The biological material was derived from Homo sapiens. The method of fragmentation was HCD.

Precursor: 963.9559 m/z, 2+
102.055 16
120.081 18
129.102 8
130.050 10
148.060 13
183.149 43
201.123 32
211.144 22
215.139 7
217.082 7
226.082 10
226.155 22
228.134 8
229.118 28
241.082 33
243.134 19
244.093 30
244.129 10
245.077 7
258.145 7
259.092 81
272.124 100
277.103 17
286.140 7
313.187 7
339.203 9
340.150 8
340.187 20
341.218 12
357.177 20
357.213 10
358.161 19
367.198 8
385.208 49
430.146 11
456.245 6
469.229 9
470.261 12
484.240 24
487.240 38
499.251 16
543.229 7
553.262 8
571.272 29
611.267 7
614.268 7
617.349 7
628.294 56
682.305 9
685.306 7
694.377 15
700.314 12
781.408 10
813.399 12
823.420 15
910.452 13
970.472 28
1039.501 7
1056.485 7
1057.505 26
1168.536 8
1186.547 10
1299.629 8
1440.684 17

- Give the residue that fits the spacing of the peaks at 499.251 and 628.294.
  Gap of 129.043 observed, consistent with residue mass 129.043 for glutamate (E).

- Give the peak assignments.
  y1 +E 148.060
y2 +E 277.103
y4 +PI 487.240
y8 970.472
y9 +S 1057.505
y10 +E 1186.547
y11 +L 1299.629
b2 +[+43.0058]-DL 272.124
b3 +L 385.208
b4 +N 499.251
b5 +E 628.294
b12 1440.684
y1-H2O 130.050
y2-H2O 259.092
y4-H2O 469.229
y9-H2O 1039.501
y10-H2O 1168.536
b3-H2O 367.198
b5-NH3 611.267
a2 244.129
a3 357.213
internal-PI-CO 183.149
internal-PI 211.144
internal-EL-CO 215.139
internal-ES 217.082
internal-NE-H2O 226.082
internal-PK 226.155
internal-LN 228.134
internal-EL 243.134
internal-NE 244.093
internal-KE 258.145
internal-SPK 313.187
internal-EPI 340.187
internal-LLN 341.218
internal-LNE 357.177
internal-LLNE 470.261
internal-PKEE 484.240
internal-PKEEPI 694.377
imm. E 102.055

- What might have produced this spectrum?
  [+43.0058]-DLLNELESPKEEPIEE [high]